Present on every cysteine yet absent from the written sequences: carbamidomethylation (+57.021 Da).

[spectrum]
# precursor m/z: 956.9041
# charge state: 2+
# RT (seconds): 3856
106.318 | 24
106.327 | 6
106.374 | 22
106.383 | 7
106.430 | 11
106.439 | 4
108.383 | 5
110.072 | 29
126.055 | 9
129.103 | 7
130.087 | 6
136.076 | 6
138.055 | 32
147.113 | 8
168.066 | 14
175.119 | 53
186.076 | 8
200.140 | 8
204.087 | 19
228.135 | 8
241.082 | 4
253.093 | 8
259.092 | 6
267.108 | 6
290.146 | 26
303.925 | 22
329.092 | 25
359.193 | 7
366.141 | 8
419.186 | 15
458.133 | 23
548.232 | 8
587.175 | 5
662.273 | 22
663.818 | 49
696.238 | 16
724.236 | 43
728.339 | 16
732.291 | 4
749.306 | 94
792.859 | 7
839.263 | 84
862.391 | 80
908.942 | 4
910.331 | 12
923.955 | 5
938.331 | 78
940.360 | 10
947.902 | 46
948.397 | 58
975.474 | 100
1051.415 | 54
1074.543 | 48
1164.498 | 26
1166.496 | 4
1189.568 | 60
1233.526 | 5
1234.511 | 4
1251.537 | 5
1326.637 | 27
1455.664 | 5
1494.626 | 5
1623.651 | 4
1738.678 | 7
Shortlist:
1. CGQ[Ammonia-loss]EEHDVLLSNEEDR	75%
2. something else	25%
Observed mass: 1911.794 Da
Ions assigned:
mz,ion
110.072,H immonium
175.119,y1
241.082,int. Q[Ammonia-loss]E
253.093,int. HD
259.092,int. EE
267.108,int. EH
290.146,y2
329.092,b3
419.186,y3
458.133,b4
548.232,y4
587.175,b5
662.273,y5
663.818,y11++
696.238,a6
724.236,b6
728.339,y12++
749.306,y6
792.859,y13++
839.263,b7
862.391,y7
910.331,a8
938.331,b8
947.902,precursor-H2O++
948.397,precursor-NH3++
975.474,y8
1051.415,b9
1074.543,y9
1164.498,b10
1189.568,y10
1233.526,b11-H2O
1234.511,b11-NH3
1251.537,b11
1326.637,y11
1455.664,y12
1494.626,b13
1623.651,b14
1738.678,b15

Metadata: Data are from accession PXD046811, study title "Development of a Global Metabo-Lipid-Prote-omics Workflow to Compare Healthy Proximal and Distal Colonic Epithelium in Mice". The analysed material came from Mus musculus. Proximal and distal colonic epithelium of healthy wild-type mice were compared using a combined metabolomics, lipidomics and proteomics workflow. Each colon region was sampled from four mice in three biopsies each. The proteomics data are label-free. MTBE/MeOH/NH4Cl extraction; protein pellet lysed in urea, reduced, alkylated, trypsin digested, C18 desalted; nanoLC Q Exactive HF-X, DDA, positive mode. Sample details: genotype: wild type; health: healthy. The sample was digested using trypsin. These are HCD spectra acquired on Q Exactive HF-X.